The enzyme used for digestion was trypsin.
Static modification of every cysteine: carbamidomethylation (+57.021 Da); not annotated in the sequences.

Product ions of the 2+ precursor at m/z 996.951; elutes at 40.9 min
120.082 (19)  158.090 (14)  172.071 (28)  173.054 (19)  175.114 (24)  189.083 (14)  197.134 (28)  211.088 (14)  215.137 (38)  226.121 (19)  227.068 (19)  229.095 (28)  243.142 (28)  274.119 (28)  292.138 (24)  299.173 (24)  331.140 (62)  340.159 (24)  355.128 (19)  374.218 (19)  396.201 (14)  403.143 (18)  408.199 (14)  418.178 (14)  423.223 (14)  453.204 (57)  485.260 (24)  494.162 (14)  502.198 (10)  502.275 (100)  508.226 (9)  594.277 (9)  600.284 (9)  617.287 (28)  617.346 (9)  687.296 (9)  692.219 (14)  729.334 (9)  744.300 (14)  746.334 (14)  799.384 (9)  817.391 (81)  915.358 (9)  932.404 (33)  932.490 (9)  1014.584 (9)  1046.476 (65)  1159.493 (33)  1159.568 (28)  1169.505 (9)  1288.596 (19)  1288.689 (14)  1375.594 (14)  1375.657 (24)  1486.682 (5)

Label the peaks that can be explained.
502.275 (y4), 817.391 (y7), 1046.476 (y9), 453.204 (b5-H2O), 215.137 (a2), 932.404 (y8), 1159.493 (b11-NH3), 172.071 (int. GN), 229.095 (int. GNG), 243.142 (b2), 617.287 (y5), 1159.568 (y10), 175.114 (y1), 485.260 (y4-NH3), 1288.596 (y11), 120.082 (imm(F)), 374.218 (y3), 158.090 (y1-NH3), 396.201 (b4-H2O), 746.334 (y6), 1375.594 (y12), 600.284 (b6-H2O), 687.296 (b7-H2O), 729.334 (y6-NH3), 799.384 (y7-H2O), 915.358 (y8-NH3)

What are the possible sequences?
EIGNGFSELNDAEDQAQR (confidence 0.99)

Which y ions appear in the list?
y1, y3, y4, y5, y6, y7, y8, y9, y10, y11 and y12.

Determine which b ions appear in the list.
b2.